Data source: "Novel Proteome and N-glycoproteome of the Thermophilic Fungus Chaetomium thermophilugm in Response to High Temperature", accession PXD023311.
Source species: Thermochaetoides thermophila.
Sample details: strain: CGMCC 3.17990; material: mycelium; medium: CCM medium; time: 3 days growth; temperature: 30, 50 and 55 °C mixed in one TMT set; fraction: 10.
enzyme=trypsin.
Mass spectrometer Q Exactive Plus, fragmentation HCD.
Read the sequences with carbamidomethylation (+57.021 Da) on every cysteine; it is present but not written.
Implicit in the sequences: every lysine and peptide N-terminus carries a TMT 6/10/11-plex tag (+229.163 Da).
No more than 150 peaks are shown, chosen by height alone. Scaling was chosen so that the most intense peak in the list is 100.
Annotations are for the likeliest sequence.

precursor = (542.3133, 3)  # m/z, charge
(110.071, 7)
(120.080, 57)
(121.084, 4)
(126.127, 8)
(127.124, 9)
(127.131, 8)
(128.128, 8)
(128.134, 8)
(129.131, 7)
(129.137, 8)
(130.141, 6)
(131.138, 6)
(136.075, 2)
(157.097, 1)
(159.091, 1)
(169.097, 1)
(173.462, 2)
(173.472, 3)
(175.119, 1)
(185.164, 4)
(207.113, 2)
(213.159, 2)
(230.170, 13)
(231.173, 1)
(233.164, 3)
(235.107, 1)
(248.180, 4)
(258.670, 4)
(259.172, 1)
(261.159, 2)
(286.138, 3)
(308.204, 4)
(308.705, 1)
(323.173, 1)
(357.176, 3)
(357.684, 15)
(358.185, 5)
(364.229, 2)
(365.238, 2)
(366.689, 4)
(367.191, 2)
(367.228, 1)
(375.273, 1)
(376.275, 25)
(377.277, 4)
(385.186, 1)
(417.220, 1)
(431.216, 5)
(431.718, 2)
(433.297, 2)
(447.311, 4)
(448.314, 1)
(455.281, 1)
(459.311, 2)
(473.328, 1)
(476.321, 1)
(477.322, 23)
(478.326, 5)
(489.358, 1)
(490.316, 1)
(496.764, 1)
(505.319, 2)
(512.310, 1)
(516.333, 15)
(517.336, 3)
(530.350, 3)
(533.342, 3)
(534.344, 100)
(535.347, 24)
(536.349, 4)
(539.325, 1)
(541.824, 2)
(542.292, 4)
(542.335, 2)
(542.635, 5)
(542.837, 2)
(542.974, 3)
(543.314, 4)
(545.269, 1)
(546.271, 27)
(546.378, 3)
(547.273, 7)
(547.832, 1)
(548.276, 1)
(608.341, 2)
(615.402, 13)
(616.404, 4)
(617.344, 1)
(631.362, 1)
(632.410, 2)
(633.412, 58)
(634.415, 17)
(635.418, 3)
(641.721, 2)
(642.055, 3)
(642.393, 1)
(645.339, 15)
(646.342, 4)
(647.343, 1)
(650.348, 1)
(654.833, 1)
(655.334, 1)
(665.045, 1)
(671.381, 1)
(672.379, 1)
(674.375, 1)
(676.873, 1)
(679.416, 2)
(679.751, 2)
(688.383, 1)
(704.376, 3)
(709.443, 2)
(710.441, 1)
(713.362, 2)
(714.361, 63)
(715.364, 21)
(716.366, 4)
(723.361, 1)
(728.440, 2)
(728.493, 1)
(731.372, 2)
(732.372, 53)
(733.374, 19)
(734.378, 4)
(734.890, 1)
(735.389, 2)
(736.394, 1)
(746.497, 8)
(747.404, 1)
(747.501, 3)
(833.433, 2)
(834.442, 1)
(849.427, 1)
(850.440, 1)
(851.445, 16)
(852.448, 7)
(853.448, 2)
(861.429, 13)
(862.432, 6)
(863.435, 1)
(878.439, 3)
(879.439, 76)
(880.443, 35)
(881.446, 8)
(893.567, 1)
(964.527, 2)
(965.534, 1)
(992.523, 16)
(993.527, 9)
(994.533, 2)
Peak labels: 534.344 is y3, 879.439 is b7, 714.361 is b6-H2O, 633.412 is y4, 120.080 is Imm-F, 732.372 is b6, 880.443 is b7 isotope, 546.271 is b4, 376.275 is y1, 535.347 is y3 isotope, 477.322 is y2, 715.364 is b6-H2O isotope, 733.374 is b6 isotope, 634.415 is y4 isotope, 851.445 is a7, 992.523 is b8, 645.339 is b5, 516.333 is y3-H2O, 861.429 is b7-H2O, 615.402 is y4-H2O, 230.170 is whole tag, 993.527 is b8 isotope, 127.124 is reporter ion, 881.446 is b7 2nd isotope, 128.128 is reporter ion, 127.131 is reporter ion, 129.137 is reporter ion, 128.134 is reporter ion, 126.127 is reporter ion, 746.497 is y5, 852.448 is a7 isotope, 129.131 is reporter ion, 547.273 is b4 isotope, 862.432 is b7-H2O isotope, 131.138 is reporter ion, 130.141 is reporter ion, 478.326 is y2 isotope, 646.342 is b5 isotope, 121.084 is Imm-F isotope, 308.204 is y4-H2O^2, 258.670 is y3-H2O^2, 734.378 is b6 2nd isotope, 616.404 is y4-H2O isotope, 185.164 is int(IV-CO), 536.349 is y3 2nd isotope, 377.277 is y1 isotope, 716.366 is b6-H2O 2nd isotope, 704.376 is a6, 233.164 is int(FI-CO), 517.336 is y3-H2O isotope, 635.418 is y4 2nd isotope, 747.501 is y5 isotope, 964.527 is a8, 459.311 is y2-H2O, 994.533 is b8 2nd isotope, 213.159 is int(IV), 853.448 is a7 2nd isotope, 207.113 is int(SF-CO), 365.238 is y5-NH3^2, 261.159 is int(FI), 235.107 is int(SF), 647.343 is b5 2nd isotope, 965.534 is a8 isotope, 308.705 is y4-H2O^2 isotope, 617.344 is a5, 548.276 is b4 2nd isotope, 863.435 is b7-H2O 2nd isotope, 231.173 is whole tag isotope, 157.097 is int(VG), 893.567 is y6, 259.172 is y3-H2O^2 isotope
Possible identities:
* GGSDVSFIVGTK [99%]
PTMs: only the fixed ones
Chemical formula: C67[13C]8H123N15[15N]2O22
Calculated monoisotopic mass: 1623.9238 Da
Precursor error: -3.5 ppm
Bonds covered: 8 of 11
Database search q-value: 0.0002